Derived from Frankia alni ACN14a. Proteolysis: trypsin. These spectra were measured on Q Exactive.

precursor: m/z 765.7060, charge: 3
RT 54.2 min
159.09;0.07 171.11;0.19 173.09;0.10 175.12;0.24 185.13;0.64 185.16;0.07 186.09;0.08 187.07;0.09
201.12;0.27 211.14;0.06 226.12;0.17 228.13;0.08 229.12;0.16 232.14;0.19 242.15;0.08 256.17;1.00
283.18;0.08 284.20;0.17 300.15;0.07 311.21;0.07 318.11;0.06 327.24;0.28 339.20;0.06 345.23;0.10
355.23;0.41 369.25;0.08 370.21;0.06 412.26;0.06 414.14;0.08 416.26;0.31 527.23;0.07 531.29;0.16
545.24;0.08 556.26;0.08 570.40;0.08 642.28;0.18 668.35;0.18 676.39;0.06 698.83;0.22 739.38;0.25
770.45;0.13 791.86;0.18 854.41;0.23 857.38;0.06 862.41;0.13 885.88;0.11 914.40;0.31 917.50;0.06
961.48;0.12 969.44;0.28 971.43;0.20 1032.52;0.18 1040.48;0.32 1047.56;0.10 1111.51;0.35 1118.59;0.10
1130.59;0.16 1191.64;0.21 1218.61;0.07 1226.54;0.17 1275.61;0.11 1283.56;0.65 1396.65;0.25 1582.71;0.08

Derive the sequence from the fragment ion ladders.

The precursor's neutral mass is 2294.096 Da, given m/z 765.7060 and charge 3+.

Here is the y series, read from the C-terminus and starting from water plus a proton (19.018):
y1 175.12: +156.10 = R
y2 232.14: +57.02 = G
y3 345.23: +113.09 = L/I
y4 416.26: +71.03 = A
y5 531.29: +115.03 = D
y6 668.35: +137.06 = H
y7 739.38: +71.03 = A
y8 854.41: +115.03 = D
y9 969.44: +115.03 = D
y10 1040.48: +71.04 = A
y11 1111.51: +71.03 = A
y12 1226.54: +115.03 = D
y13 1283.56: +57.02 = G
y14 1396.65: +113.09 = L/I
y? 1582.71: +186.06 = tentatively W, or A + D, or E + G, order unknown
Going from the last y ion to the whole peptide (MH+): 712.39 = unidentified residues

The b ions, taken from the N-terminus, build up from a proton (1.007):
b2 185.13: +184.12 = tentatively A + L/I, order unknown
b3 256.17: +71.04 = A
b4 355.23: +99.06 = V

Given the precursor mass, the b ion at 355.23 and the y ion at 1582.71 break bonds that are 358.17 apart: unidentified residues

These singly charged ions give only part of the sequence: [184.12]AV[358.17][186.06]LGDAADDAHDALGR. L = Leu or Ile.

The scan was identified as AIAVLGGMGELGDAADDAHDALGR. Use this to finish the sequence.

The gap of 184.12 is AI, calculated 184.121.
The gap of 358.17 is LGGM, calculated 358.167.
The gap of 186.06 is GE, calculated 186.064.
The peptide's calculated mass is 2294.096 Da.

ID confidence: almost certain, 99%
Fragment ions: y1 at 175.12, y2 at 232.14, y3 at 345.23, y4 at 416.26, y5 at 531.29, y6 at 668.35, y7 at 739.38, y8 at 854.41, y9 at 969.44, y10 at 1040.48, y11 at 1111.51, y11++ at 556.26, y12 at 1226.54, y13 at 1283.56, y13++ at 642.28, y14 at 1396.65, y14++ at 698.83, y16 at 1582.71, y16++ at 791.86, y17++ at 857.38, y18++ at 885.88, y19++ at 914.40, b2 at 185.13, b3 at 256.17, b4 at 355.23, a4 at 327.24, internal-AV at 171.11, internal-GE at 187.07, internal-LGG at 228.13, internal-ALG at 242.15, internal-IAV at 284.20, internal-GEL at 300.15, internal-MGE at 318.11